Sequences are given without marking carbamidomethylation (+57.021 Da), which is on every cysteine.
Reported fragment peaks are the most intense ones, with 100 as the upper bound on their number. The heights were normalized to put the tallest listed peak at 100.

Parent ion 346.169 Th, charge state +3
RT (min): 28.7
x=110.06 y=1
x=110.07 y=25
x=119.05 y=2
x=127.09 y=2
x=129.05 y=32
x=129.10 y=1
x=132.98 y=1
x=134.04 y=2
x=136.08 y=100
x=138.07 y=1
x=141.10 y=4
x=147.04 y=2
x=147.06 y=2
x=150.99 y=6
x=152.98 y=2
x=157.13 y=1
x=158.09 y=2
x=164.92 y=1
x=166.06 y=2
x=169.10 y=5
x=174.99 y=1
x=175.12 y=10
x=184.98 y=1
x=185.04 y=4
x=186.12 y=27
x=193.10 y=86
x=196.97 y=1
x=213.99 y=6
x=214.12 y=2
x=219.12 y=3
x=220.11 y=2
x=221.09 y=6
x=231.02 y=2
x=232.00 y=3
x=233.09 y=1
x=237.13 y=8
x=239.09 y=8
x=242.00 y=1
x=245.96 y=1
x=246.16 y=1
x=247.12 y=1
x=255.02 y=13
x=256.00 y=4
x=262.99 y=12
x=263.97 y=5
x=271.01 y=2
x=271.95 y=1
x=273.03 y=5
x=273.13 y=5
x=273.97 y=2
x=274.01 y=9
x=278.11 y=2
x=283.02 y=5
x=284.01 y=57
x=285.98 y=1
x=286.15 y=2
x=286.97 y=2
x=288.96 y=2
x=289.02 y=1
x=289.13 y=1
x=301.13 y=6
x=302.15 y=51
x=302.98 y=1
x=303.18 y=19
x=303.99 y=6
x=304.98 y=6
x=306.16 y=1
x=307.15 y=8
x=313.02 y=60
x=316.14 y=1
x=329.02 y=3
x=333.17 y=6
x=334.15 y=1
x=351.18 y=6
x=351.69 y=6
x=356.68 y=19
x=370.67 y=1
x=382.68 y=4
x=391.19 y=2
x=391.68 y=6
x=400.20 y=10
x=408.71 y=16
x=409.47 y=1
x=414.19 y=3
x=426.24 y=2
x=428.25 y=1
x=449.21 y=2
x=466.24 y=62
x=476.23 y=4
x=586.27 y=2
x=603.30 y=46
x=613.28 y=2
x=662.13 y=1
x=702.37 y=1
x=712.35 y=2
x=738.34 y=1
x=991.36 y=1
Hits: {"GYNVHYGAR": 0.99}
PTMs: none
Molecular formula: C46H65N15O13
Theoretical neutral mass: 1035.4886 Da
Share of listed intensity explained: 57%
Protein match: Mitochondrial disaggregase (CLPB, Q9H078)
Protein's organism: Homo sapiens
Precursor neutral mass: 1035.485 Da
Order not shown by the fragments: G1-Y2
Identified fragments: 110.07 imm H; 136.08 imm Y; 158.09 y1-NH3+; 175.12 y1+; 186.12 int(NV-CO); 193.10 a2+; 214.12 int(NV); 221.09 b2+; 237.13 int(VH); 246.16 y2+; 273.13 int(HY-CO); 278.11 int(YN); 286.15 y3-NH3+; 301.13 int(HY); 302.15 y5++; 303.18 y3+; 351.18 int(NVH); 351.69 y6++; 400.20 y7-NH3++; 408.71 y7++; 449.21 y4-NH3+; 466.24 y4+; 586.27 y5-NH3+; 603.30 y5+; 702.37 y6+

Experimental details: The sample under study is from Homo sapiens. Precursors were fragmented using HCD.